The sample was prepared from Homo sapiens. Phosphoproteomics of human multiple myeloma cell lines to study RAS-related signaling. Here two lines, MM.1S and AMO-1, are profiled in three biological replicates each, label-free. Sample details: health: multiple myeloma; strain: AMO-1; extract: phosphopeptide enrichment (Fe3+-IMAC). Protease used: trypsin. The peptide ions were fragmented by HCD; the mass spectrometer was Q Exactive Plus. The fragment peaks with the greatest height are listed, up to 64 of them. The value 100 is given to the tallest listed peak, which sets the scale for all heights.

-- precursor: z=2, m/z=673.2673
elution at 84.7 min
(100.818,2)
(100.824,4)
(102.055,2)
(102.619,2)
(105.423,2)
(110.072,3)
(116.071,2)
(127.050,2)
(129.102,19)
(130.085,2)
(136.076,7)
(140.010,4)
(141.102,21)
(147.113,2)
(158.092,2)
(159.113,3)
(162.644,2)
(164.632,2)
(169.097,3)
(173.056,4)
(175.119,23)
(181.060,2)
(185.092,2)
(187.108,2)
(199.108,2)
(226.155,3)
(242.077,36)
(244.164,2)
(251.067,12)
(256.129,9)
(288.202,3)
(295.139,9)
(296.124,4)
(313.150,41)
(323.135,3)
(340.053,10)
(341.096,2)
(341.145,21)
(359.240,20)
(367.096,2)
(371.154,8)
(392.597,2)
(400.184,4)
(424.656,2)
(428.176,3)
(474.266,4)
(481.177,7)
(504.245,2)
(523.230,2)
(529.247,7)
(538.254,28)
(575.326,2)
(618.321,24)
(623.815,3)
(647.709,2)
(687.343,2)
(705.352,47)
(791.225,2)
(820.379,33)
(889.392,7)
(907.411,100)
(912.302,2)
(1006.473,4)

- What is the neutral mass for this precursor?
  1344.520 Da, found by subtracting 1.00728 from the m/z and multiplying the difference by 2.

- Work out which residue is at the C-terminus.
  That is arginine (R).

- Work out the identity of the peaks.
  y1 175.119
y2 288.202
y3 359.240
y4 474.266
y6 618.321
y7 705.352
y8 820.379
y9 907.411
y10 1006.473
b2 173.056
b3 340.053
y1-NH3 158.092
y7-H2O 687.343
y9-H2O 889.392
y11-H3PO4^2 538.254
b3-H3PO4 242.077
b4-H3PO4 341.145
b5-H3PO4 428.176
int VS-CO 159.113
int VS-H2O 169.097
int VS 187.108

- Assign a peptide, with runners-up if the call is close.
  GDS[+79.9663]VSDSGSDALR
Probability: 99%